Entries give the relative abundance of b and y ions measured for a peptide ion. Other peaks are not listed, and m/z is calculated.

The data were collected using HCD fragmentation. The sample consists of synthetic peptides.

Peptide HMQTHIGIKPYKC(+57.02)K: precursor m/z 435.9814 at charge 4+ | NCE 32
695.354 | 100 "y5"
403.192 | 95 "b7++"
318.140 | 78 "b5++"
497.281 | 69 "y8++"
307.143 | 64 "y2"
348.181 | 62 "y5++"
147.113 | 56 "y1"
553.823 | 44 "y9++"
635.272 | 41 "b5"
598.302 | 37 "y4"
269.107 | 29 "b2"
381.875 | 19 "b10+++"
435.238 | 18 "y3"
412.228 | 18 "y6++"
823.449 | 15 "y6"
415.238 | 15 "y10+++"
374.682 | 13 "b6++"
397.165 | 12 "b3"
498.213 | 12 "b4"

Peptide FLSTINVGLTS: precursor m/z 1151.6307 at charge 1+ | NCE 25
775.435 | 100 "b7"
590.314 | 53 "y6"
945.540 | 36 "b9"
676.366 | 32 "b6"
1046.588 | 28 "b10"
832.456 | 24 "b8"
562.324 | 19 "b5"
449.239 | 13 "b4"
703.398 | 10 "y7"
476.271 | 9 "y5"
261.160 | 6 "b2"
804.446 | 6 "y8"
891.478 | 6 "y9"
377.203 | 5 "y4"
348.192 | 4 "b3"
207.098 | 2 "y2"
320.182 | 1 "y3"

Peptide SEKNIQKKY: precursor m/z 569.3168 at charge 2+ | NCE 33
478.780 | 100 "b8++"
461.279 | 73 "y7++"
310.176 | 67 "y2"
793.457 | 54 "y6"
572.304 | 37 "b5"
828.457 | 35 "b7"
921.552 | 32 "y7"
438.271 | 32 "y3"
459.220 | 28 "b4"
217.082 | 26 "b2"
700.362 | 23 "b6"
679.414 | 18 "y5"
525.801 | 17 "y8++"
566.330 | 17 "y4"
345.177 | 13 "b3"
182.081 | 8 "y1"

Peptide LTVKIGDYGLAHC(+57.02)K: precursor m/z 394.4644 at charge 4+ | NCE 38
307.143 | 100 "y2"
444.202 | 67 "y3"
515.240 | 63 "y4"
685.345 | 40 "y6"
1020.457 | 23 "y9"
848.408 | 16 "y7"
147.113 | 16 "y1"
628.324 | 15 "y5"
222.605 | 10 "y3++"
215.139 | 9 "b2"
424.708 | 8 "y7++"
258.123 | 8 "y4++"
510.732 | 6 "y9++"
442.302 | 6 "b4"
343.176 | 5 "y6++"
482.221 | 5 "y8++"
1133.541 | 5 "y10"
963.435 | 4 "y8"
314.665 | 4 "y5++"
631.322 | 3 "y11++"

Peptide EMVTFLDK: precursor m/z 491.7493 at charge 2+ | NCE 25
623.340 | 100 "y5"
722.408 | 53 "y6"
522.292 | 47 "y4"
375.224 | 22 "y3"
262.140 | 18 "y2"
361.708 | 16 "y6++"
261.090 | 12 "b2"
147.113 | 5 "y1"
312.174 | 4 "y5++"
853.449 | 3 "y7"
427.228 | 2 "y7++"
360.159 | 2 "b3"
461.206 | 1 "b4"